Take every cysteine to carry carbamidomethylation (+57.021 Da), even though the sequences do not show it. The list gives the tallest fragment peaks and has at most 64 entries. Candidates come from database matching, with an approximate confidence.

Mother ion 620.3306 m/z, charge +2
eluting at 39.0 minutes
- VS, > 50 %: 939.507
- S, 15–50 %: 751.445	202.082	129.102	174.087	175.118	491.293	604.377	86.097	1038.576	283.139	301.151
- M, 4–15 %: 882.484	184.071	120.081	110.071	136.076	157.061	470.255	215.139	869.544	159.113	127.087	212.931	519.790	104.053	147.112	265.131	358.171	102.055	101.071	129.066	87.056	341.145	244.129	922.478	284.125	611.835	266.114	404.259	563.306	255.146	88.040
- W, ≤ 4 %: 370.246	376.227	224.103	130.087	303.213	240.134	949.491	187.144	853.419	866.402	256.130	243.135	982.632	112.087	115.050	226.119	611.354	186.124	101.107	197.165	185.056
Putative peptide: NSVGMFISTKR
Reliability: 0.99
Share of listed intensity explained: 70%
Bond coverage: 10 of 10
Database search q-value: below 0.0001
Precursor neutral mass: 1238.647 Da
Fragment matches: y1 175.118; y2 303.213; y3 404.259; y4 491.293; y5 604.377; y6 751.445; y6(2+) 376.227; y7 882.484; y8 939.507; y8(2+) 470.255; y9 1038.576; y9(2+) 519.790; y10(2+) 563.306; b2 202.082; b3 301.151; b4 358.171; y8-NH3 922.478; b2-H2O 184.071; b2-NH3 185.056; b3-H2O 283.139; b3-NH3 284.125; b4-NH3 341.145; a1 87.056; a2 174.087; internal SVG-H2O 226.119; internal SVG 244.129; immonium L/I 86.097; immonium K 101.107; immonium M 104.053; immonium R-NH3 112.087; immonium F 120.081

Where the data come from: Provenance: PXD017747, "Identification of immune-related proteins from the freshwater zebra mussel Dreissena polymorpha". Source organism: Dreissena polymorpha. The protein sample was treated with trypsin for digestion. The measurements were made on Q Exactive HF.